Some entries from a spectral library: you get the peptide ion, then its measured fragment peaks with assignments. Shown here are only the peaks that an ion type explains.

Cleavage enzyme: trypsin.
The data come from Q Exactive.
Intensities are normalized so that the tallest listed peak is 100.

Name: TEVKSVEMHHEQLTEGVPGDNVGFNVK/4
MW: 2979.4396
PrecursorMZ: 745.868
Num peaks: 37
120.081 15 imm. F
129.102 100 y1-H2O
130.087 12 y1-NH3
147.113 22 y1
155.081 12 internal PG
159.076 7 internal EG-CO
187.072 12 internal EG
187.108 8 internal SV
201.123 9 internal EV-CO
203.102 17 a2
213.087 8 b2-H2O
215.140 13 internal LT
228.170 11 y2-H2O
229.118 8 internal EV
229.155 12 y2-NH3
231.097 44 b2
270.109 25 internal PGD
288.118 11 internal TEG
319.139 10 internal GFN
330.168 9 b3
360.228 8 y3
384.151 17 internal PGDN
483.220 13 internal PGDNV
507.294 6 y4
523.767 61 y10++
564.314 40 y5
654.305 7 b11++
718.337 21 b12++
774.877 13 b13++
777.432 10 y7
816.395 10 b14-H2O++
892.458 9 y8
909.430 7 b16-H2O++
918.434 16 b16++
932.446 9 y9-NH3
949.472 22 y9
1046.527 42 y10
Confidence: secure

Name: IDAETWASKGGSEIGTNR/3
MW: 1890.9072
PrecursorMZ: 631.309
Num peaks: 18
159.093 43 imm. W
175.120 28 y1
201.123 52 a2
229.118 82 b2
300.158 14 b3
302.137 11 internal AET
316.113 14 internal DAE
447.232 36 y4
509.771 13 y10++
560.318 25 y5
588.803 15 y12++
681.843 12 y13++
776.392 11 y7
833.408 23 y8
890.432 100 y9
1018.527 19 y10
1105.559 36 y11
1176.595 25 y12
Confidence: secure

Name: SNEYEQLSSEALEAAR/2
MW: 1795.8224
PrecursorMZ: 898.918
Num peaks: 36
136.076 23 imm. Y
175.119 23 y1
185.056 16 b2-NH3
202.082 58 b2
217.081 5 internal SE
240.098 10 internal EQ-H2O
244.093 11 internal NE
246.156 10 y2
258.108 11 internal EQ
265.118 12 internal EY-CO
275.102 8 internal EY-H2O
293.113 17 internal EY
313.114 7 b3-H2O
314.098 22 b3-NH3
317.193 29 y3
331.125 55 b3
353.182 9 internal EQL-H2O
371.192 7 internal EQL
421.171 10 internal YEQ
446.236 17 y4
477.160 8 b4-NH3
494.187 8 b4
559.322 11 y5
623.229 6 b5
630.359 27 y6
759.401 13 y7
846.433 32 y8
915.456 6 y9-H2O
933.463 100 y9
1046.547 47 y10
1156.600 5 y11-H2O
1157.582 14 y11-NH3
1174.607 32 y11
1285.642 6 y12-H2O
1303.649 26 y12
1466.715 10 y13
Confidence: secure

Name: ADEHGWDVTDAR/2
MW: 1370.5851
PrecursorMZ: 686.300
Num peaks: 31
158.092 5 y1-NH3
159.076 5 a2
173.128 5 internal VT-CO
175.119 19 y1
183.112 3 internal VT-H2O
187.071 9 b2
187.108 15 internal DV-CO
195.088 11 internal HG
201.123 5 internal VT
215.102 7 internal DV
217.081 3 internal TD
229.131 7 y2-NH3
239.115 4 internal EH-CO
246.156 100 y2
249.098 16 internal EH-H2O
267.109 19 internal EH
306.119 5 internal EHG-H2O
324.129 5 internal EHG
359.134 5 internal GWD
425.178 11 a4
453.171 6 b4
462.230 4 y4
482.197 3 a5
496.190 3 internal HGWD
510.192 8 b5
528.746 7 y9++
561.299 22 y5
676.325 15 y6
862.405 14 y7
919.427 44 y8
1056.484 4 y9
Confidence: secure